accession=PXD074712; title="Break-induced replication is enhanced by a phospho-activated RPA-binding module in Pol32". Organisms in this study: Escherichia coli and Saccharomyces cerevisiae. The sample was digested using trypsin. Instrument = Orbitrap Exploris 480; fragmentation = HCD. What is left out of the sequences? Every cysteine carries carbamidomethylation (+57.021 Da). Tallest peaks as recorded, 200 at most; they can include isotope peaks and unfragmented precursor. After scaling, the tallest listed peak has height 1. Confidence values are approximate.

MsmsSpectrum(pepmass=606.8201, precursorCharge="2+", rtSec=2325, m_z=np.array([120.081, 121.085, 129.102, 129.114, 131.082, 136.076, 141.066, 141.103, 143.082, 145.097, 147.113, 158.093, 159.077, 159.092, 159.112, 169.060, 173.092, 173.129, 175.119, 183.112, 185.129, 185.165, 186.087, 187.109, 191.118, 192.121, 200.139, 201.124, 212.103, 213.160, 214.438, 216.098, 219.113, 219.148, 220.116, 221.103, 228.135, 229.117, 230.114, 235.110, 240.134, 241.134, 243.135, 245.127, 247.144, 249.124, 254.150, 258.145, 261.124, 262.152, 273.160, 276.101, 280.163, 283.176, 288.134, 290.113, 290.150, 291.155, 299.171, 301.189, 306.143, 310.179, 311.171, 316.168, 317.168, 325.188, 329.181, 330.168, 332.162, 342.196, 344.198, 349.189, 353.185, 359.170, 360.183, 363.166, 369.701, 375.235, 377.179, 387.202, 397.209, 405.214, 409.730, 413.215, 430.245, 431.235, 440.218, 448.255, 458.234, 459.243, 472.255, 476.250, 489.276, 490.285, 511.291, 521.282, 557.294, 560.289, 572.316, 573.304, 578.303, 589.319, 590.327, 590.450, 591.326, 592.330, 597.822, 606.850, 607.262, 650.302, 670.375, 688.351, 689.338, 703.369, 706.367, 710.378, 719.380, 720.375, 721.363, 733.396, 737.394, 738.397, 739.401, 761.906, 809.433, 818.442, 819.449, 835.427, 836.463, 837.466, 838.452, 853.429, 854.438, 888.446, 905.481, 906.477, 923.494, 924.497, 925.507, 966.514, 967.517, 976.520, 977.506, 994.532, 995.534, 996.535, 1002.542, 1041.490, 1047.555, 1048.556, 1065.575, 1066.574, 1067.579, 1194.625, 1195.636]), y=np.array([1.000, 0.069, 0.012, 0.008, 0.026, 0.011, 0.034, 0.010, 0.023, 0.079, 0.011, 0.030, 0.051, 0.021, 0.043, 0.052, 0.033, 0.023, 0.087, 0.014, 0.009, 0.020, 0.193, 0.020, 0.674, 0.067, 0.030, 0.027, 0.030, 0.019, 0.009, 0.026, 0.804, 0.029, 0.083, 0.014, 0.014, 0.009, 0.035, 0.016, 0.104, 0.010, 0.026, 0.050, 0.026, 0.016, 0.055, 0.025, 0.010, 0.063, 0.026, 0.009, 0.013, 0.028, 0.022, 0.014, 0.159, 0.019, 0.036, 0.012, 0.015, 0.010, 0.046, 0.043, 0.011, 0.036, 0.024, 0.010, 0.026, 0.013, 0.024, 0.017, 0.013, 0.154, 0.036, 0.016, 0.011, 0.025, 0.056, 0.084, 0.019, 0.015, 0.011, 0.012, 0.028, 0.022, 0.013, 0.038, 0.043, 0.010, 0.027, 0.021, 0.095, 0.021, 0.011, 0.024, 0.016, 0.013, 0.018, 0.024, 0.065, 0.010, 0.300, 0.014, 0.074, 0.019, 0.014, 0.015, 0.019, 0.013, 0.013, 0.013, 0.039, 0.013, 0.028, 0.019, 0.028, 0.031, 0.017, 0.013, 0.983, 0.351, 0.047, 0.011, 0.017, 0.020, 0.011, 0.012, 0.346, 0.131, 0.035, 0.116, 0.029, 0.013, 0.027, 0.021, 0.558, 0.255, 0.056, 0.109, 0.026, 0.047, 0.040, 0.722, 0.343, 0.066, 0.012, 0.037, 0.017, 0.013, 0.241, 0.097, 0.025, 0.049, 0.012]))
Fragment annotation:
- 175.119: y(1)
- 262.152: y(2)
- 375.235: y(3)
- 489.276: y(4)
- 590.327: y(5)
- 737.394: y(6)
- 836.463: y(7)
- 923.494: y(8)
- 994.532: y(9)
- 1065.575: y(10)
- 219.113: b(2)
- 290.150: b(3)
- 377.179: b(4)
- 476.250: b(5)
- 158.093: y(1)-NH3
- 245.127: y(2)-NH3
- 472.255: y(4)-NH3
- 572.316: y(5)-H2O
- 573.304: y(5)-NH3
- 719.380: y(6)-H2O
- 409.730: y(7)-H2O^2
- 905.481: y(8)-H2O
- 976.520: y(9)-H2O
- 977.506: y(9)-NH3
- 1047.555: y(10)-H2O
- 359.170: b(4)-H2O
- 191.118: a(2)
- 349.189: a(4)
- 448.255: a(5)
- 597.822: p-H2O^2
- 131.082: int AS-CO
- 141.066: int AS-H2O
- 143.082: int AA
- 159.077: int AS
- 159.112: int SV-CO
- 173.129: int LS-CO
- 183.112: int LS-H2O
- 187.109: int SV
- 200.139: int NL-CO
- 201.124: int LS
- 212.103: int AAS-H2O
- 216.098: int TN
- 219.148: int VF-CO
- 228.135: int NL
- 230.114: int AAS
- 240.134: int ASV-H2O
- 247.144: int VF
- 249.124: int FT
- 258.145: int ASV
- 311.171: int TNL-H2O
- 329.181: int TNL
- 363.166: int FTN
- 405.214: int ASVF
- 120.081: immonium F
- 129.114: immonium R
- 121.085: immonium F iso1
- 192.121: a(2) iso1
- 220.116: b(2) iso1
- 241.134: int ASV-H2O iso1
- 291.155: b(3) iso1
- 591.326: y(5) iso1
- 592.330: y(5) iso2
- 738.397: y(6) iso1
- 739.401: y(6) iso2
- 837.466: y(7) iso1
- 906.477: y(8)-H2O iso1
- 924.497: y(8) iso1
- 925.507: y(8) iso2
- 995.534: y(9) iso1
- 996.535: y(9) iso2
- 1048.556: y(10)-H2O iso1
- 1066.574: y(10) iso1
- 1067.579: y(10) iso2
Leading candidate: FAASVFTNLSR
Conf.: 99%
Modifications: none; Elemental formula: C55H85N15O16; Precursor error: -3.5 ppm; Matched intensity: 81%; Bonds covered: 10 of 10; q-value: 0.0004; Protein match: UDP-N-acetylmuramoyl-L-alanyl-D-glutamate--2,6-diaminopimelate ligase (murE, Q8X9Z2); Protein positions: 199-209; Measured neutral mass: 1211.626 Da